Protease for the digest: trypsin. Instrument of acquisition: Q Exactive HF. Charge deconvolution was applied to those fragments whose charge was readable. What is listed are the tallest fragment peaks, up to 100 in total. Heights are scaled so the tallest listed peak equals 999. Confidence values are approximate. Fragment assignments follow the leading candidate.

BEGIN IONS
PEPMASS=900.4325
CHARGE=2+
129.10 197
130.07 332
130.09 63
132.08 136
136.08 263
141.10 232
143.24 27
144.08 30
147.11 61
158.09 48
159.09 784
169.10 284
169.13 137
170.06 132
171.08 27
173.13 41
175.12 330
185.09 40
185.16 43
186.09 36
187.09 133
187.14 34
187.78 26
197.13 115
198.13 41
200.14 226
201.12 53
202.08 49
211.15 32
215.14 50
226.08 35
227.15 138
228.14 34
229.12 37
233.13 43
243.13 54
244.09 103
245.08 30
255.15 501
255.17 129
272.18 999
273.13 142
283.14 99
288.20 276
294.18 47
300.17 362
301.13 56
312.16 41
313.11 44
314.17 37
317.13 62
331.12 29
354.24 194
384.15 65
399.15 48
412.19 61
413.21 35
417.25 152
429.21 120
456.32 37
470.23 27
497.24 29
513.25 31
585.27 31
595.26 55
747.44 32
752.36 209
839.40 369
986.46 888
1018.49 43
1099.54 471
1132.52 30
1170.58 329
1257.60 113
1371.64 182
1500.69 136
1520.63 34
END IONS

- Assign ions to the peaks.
  175.12: y1, 288.20: y2, 417.25: y3, 752.36: y6, 839.40: y7, 986.46: y8, 1099.54: y9, 1170.58: y10, 1257.60: y11, 1371.64: y12, 1500.69: y13, 300.17: b2, 429.21: b3, 158.09: y1-NH3, 272.18: a2, 202.08: internal NS, 215.14: internal LE-CO, 226.08: internal EN-H2O, 243.13: internal LE, 244.09: internal EN, 245.08: internal DE, 313.11: internal ENS-H2O, 331.12: internal ENS, 136.08: immonium Y, 159.09: immonium W

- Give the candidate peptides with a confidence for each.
  WLENSAIFSGYDEIR, high

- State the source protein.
  Importin N-terminal domain-containing protein (SMACR_04697, A0A8S8ZN91), residues 844 to 858.

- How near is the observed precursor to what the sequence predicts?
  Taking 900.4336 as the calculated m/z, the error equals -1.2 ppm.